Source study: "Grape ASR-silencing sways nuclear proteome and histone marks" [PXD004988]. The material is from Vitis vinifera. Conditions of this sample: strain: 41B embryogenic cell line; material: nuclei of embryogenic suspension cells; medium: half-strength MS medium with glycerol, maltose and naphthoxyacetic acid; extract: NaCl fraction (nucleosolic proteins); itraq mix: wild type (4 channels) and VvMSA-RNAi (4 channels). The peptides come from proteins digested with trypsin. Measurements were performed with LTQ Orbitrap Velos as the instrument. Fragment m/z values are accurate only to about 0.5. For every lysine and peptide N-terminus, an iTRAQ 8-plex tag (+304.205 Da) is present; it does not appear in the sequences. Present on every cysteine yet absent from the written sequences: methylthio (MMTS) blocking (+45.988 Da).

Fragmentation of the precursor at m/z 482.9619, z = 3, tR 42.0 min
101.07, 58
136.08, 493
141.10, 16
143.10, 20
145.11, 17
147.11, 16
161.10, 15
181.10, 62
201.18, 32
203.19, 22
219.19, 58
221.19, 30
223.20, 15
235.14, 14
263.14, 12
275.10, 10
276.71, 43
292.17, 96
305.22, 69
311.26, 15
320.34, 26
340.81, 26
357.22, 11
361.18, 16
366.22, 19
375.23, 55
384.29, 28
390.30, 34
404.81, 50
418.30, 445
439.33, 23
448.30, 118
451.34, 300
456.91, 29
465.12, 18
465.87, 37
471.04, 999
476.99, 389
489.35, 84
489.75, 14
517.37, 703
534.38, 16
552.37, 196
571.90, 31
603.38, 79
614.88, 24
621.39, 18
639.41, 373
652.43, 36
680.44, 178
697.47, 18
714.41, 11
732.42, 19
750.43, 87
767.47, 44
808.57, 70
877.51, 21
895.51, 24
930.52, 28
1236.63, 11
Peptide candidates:
1. LVYQSTK [high]
Mods: only the fixed ones
Chemical formula: C52[13C]14H111N15[15N]2O18
Theoretical neutral mass: 1445.8703 Da
Mass error: -4.5 ppm
Backbone bonds with an ion: 6 of 6
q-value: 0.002
Fragment matches: 517.37: b2 | 136.08: immonium Y | 418.30: b1 | 476.99: precursor-H2O+++ | 639.41: y3 | 451.34: y1 | 552.37: y2 | 680.44: b3 | 448.30: b5++ | 750.43: y4-NH3 | 489.35: a2 | 808.57: b4 | 375.23: y4-H2O++ | 404.81: b4++ | 767.47: y4 | 276.71: y2++ | 465.87: y5++ | 652.43: a3 | 390.30: a1 | 456.91: y5-H2O++ | 384.29: y4++ | 930.52: y5 | 320.34: y3++ | 895.51: b5 | 439.33: b5-H2O++ | 877.51: b5-H2O